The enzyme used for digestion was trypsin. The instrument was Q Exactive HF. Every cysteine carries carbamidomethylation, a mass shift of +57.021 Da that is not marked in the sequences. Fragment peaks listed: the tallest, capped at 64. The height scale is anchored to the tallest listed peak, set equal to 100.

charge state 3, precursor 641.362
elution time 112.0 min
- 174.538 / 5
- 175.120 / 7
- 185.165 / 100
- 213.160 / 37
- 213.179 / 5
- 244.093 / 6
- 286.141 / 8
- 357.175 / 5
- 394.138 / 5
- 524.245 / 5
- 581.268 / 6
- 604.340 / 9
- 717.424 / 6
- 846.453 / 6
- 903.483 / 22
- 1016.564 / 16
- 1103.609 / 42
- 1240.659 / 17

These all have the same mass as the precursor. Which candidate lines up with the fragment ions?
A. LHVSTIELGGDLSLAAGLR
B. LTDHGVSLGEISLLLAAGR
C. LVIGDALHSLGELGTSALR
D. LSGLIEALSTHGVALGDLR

The answer is C.

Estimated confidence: 0.99
Assignments: 185.165 [a2], 1103.609 [y11], 213.160 [b2], 903.483 [y9], 1240.659 [y12], 1016.564 [y10], 604.340 [y6], 286.141 [internal IGD], 175.120 [y1], 244.093 [internal GDA], 717.424 [y7], 846.453 [y8], 357.175 [internal IGDA]